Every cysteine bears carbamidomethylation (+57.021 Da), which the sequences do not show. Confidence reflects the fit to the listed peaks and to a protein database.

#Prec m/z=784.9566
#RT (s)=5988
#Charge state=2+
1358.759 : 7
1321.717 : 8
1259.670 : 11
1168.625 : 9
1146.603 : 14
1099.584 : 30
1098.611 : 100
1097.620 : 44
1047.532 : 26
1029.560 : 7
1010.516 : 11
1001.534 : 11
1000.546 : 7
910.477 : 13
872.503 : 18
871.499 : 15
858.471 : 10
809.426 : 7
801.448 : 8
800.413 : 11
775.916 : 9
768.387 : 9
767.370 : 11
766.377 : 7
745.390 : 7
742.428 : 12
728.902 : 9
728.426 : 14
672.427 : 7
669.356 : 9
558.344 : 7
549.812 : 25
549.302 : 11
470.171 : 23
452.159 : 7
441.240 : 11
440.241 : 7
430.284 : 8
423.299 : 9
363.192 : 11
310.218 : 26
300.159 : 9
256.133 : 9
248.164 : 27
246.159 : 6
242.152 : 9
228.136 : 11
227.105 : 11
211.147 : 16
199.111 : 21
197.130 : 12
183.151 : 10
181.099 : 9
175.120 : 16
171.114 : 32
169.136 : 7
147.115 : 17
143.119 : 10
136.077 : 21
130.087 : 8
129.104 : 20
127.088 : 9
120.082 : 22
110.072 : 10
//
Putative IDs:
* LPVLVHTFWIDTK | firm, 99%
Error: +14.3 ppm
Share of listed intensity explained: 28%
Bonds covered: 9 of 12
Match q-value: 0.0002
Precursor neutral mass: 1567.899 Da
Residues whose order the peaks leave open: L1-P2, F8-I10
Peaks accounted for: y1 147.115 | y2 248.164 | y3 363.192 | y6 809.426 | y7 910.477 | y8 1047.532 | y9 1146.603 | y10 1259.670 | y11 1358.759 | b2 211.147 | b3 310.218 | b4 423.299 | b11 1321.717 | y1-H2O 129.104 | y1-NH3 130.087 | a2 183.151 | immonium H 110.072 | immonium F 120.082

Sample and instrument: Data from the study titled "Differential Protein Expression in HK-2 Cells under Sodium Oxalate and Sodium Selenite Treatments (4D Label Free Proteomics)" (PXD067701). This one is from Homo sapiens. Recorded for this sample: strain: HK-2; material: cells; treatment: sodium oxalate. The digesting enzyme was trypsin. Note that the data were acquired on Q Exactive with HCD fragmentation.